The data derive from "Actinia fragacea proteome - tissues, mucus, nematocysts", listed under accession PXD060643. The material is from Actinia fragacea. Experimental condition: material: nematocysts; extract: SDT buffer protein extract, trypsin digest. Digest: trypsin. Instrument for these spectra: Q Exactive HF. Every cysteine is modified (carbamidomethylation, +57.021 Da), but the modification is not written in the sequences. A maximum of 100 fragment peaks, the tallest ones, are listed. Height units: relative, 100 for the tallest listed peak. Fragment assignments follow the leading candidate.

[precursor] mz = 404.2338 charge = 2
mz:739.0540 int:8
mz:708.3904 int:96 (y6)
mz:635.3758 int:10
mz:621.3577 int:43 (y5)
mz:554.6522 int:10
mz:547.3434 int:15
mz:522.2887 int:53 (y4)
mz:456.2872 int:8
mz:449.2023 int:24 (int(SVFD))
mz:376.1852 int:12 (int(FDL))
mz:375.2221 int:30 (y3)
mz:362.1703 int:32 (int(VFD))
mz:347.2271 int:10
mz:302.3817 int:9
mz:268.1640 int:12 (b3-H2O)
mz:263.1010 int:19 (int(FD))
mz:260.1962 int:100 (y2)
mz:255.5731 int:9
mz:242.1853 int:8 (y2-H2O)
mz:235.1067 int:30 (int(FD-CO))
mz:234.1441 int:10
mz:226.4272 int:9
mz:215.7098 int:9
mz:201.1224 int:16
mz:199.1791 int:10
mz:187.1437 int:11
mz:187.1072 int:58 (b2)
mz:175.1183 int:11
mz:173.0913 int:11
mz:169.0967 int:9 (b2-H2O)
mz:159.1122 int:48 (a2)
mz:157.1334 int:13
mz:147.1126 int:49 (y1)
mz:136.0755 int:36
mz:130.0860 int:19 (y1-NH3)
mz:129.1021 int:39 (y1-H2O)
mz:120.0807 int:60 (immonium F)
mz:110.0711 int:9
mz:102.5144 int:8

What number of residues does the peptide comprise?
A total of 7 residues.

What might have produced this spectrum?
VSVFDLK, almost certain, 99%

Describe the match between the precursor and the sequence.
The calculated m/z equals 404.2342; accordingly, the error equals -0.9 ppm.